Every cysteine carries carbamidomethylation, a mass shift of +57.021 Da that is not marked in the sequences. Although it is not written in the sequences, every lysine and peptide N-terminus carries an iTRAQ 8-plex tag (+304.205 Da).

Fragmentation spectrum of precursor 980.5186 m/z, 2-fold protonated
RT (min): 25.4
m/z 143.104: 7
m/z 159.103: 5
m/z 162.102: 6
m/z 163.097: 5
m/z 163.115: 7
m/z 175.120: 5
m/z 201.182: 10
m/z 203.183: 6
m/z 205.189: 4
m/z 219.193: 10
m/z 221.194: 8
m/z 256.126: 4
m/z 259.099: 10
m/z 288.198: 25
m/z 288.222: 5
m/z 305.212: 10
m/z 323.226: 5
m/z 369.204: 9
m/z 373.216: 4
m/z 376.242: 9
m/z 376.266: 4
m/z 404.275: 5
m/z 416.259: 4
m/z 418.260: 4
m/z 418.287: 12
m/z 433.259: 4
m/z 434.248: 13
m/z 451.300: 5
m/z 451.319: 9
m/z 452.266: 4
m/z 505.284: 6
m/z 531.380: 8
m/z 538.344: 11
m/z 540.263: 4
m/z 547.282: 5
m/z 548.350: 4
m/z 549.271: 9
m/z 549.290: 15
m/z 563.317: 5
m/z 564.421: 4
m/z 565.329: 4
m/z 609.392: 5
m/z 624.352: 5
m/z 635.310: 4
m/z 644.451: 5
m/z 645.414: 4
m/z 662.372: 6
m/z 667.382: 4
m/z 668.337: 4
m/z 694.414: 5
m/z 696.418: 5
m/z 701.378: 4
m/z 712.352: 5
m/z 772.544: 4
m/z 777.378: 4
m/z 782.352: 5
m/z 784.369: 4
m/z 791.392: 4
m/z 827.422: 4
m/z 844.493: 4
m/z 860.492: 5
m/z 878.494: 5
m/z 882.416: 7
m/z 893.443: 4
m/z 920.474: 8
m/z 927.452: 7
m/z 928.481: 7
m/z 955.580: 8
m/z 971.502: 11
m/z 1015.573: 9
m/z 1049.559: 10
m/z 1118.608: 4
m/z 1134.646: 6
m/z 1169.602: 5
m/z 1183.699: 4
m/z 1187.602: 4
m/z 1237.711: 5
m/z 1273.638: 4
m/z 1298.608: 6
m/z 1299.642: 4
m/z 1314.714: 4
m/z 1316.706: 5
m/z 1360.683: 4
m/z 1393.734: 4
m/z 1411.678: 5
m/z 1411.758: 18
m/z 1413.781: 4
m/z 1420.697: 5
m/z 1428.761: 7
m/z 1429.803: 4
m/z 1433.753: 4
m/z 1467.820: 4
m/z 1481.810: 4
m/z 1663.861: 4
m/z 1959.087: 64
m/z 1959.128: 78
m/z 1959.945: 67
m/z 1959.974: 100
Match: EDLEELSQATHDLR
Certainty: 0.90
Elemental formula: C75[13C]7H134N23[15N]O31
Calculated monoisotopic mass: 1958.9852 Da
Precursor mass error: +19.1 ppm
Peak labels: 175.120 y1, 288.198 y2, 305.212 tag ion, 434.248 b1, 549.290 b2, 662.372 b3, 791.392 b4, 893.443 b13++, 927.452 y8, 971.502 precursor-H2O++, 1169.602 y10, 1298.608 y11, 1393.734 y12-H2O, 1420.697 b10, 1959.974 precursor

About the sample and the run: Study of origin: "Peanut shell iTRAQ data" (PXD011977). The sample was prepared from Arachis hypogaea. Sample details: run type: fraction series; material: shell; extract: high-pH reversed-phase peptide fraction; itraq channels: mixed treatment conditions. Digested with trypsin. Recorded on TripleTOF 5600.